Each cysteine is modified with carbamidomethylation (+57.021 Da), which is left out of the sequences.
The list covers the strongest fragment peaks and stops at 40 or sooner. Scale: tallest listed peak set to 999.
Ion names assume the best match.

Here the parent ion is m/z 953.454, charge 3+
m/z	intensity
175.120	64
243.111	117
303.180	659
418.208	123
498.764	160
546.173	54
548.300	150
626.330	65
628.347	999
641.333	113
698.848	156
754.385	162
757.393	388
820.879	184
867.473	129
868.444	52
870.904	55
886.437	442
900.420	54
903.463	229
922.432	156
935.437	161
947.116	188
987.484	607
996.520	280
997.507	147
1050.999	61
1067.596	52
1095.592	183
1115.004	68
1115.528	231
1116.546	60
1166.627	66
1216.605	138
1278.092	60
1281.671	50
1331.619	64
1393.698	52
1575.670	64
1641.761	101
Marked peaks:
175.120  y1+ +R
303.180  y2+ +Q
418.208  y3+ +D
757.393  y6+ +EPL
886.437  y7+ +E
987.484  y8+ +T
1331.619  y11+ +DTQ
628.347  b5+
Match: (ac)-RKETAGALEVADDEDTQTEEPLDQR, 90%
Explained intensity: 47%
Organism: Homo sapiens
Residues the ladder does not order: R1-A5, G6-E14, D15-Q17, E20-L22

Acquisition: Sample organism: Homo sapiens. Enzyme: trypsin. The technique used to fragment the peptides was HCD.